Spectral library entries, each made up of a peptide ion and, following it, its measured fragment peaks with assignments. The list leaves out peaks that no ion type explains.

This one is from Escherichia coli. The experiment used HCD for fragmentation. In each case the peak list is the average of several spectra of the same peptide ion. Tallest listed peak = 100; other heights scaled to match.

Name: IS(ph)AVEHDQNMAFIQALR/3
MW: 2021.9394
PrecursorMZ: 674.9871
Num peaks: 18
175.090 12 int(MA-CO)
175.119 39 y1
203.085 15 int(MA)
359.240 22 y3
487.298 65 y4
488.727 36 b9-H3PO4^2
537.714 12 b9^2
554.246 16 b10-H3PO4^2
600.383 62 y5
722.362 21 y12^2
747.450 100 y6
818.486 82 y7
906.442 16 y16-H3PO4^2
949.531 30 y8
1063.568 18 y9
1178.525 7 b11-H3PO4
1191.629 16 y10
1306.651 27 y11
Confidence: 0.99

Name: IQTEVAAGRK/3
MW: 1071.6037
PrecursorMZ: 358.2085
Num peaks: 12
102.056 19 Imm-E
129.103 80 y1-H2O
130.087 30 y1-NH3
147.113 60 y1
242.150 22 b2
360.236 21 y3
431.273 67 y4
471.263 30 y9-H2O^2
471.758 27 y9-NH3^2
502.311 100 y5
601.379 54 y6
730.422 20 y7
Confidence: 0.99